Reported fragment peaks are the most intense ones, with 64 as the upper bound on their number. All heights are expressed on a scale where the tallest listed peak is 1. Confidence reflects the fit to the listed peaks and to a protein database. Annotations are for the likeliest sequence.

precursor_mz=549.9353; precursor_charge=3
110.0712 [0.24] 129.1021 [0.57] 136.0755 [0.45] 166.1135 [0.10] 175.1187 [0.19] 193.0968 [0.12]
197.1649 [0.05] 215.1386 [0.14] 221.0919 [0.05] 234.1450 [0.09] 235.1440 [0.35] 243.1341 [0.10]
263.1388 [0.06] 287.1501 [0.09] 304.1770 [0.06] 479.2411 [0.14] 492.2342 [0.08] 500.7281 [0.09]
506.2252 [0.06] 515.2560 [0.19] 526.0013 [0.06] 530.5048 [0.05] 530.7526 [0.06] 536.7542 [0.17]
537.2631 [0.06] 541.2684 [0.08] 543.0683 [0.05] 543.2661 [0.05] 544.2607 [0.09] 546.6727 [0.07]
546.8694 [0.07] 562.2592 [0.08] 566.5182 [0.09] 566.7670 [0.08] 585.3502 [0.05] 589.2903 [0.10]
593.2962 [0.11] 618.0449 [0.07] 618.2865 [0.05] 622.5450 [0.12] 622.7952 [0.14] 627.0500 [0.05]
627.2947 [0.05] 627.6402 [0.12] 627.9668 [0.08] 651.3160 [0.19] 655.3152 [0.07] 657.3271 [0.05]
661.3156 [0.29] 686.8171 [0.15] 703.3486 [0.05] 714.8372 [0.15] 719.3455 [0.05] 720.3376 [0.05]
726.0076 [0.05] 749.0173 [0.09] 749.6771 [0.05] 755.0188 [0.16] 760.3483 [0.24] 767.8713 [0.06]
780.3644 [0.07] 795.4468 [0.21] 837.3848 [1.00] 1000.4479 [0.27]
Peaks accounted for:
234.1450: y2
686.8171: y11++
760.3483: y12++
129.1021: y1-H2O
544.2607: parent-NH3+++
110.0712: immonium H
136.0755: immonium Y
Best candidate: KFAFERDGHYYSK (fairly high, 90%)
Modified residues: none | Elemental formula: C77H106N20O21 | Theoretical neutral mass: 1646.7841 Da | Matched intensity: 21% | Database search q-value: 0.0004

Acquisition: The sample was obtained from Akkermansia muciniphila ATCC BAA-835. The sample: strain: MucT (ATCC BAA-835); material: cells; medium: basal medium; treatment: vehicle control; time: 12 h. Proteolysis: trypsin. Recorded with HCD fragmentation (instrument: Orbitrap Exploris 480).